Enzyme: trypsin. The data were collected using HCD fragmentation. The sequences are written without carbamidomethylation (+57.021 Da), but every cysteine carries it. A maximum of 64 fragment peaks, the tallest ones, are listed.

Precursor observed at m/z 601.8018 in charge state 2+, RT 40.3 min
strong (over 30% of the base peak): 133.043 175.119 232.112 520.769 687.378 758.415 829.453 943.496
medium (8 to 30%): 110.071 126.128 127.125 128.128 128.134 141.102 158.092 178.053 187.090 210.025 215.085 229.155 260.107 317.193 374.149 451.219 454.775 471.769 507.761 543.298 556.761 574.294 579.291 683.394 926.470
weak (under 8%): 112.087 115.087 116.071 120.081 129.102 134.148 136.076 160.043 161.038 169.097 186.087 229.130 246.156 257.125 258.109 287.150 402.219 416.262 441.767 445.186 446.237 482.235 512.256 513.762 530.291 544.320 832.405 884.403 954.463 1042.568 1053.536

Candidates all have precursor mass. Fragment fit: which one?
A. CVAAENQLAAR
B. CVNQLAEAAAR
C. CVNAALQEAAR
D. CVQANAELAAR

Option C: CVNAALQEAAR.

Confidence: 99%
Peaks accounted for: 112.09 = immonium R-NH3 | 133.04 = a1 | 158.09 = y1-NH3 | 175.12 = y1 | 186.09 = internal NA | 229.13 = y2-NH3 | 232.11 = a2 | 246.16 = y2 | 257.13 = internal NAA | 258.11 = internal QE | 260.11 = b2 | 317.19 = y3 | 374.15 = b3 | 445.19 = b4 | 446.24 = y4 | 574.29 = y5 | 687.38 = y6 | 758.42 = y7 | 829.45 = y8 | 926.47 = y9-NH3 | 943.50 = y9 | 1042.57 = y10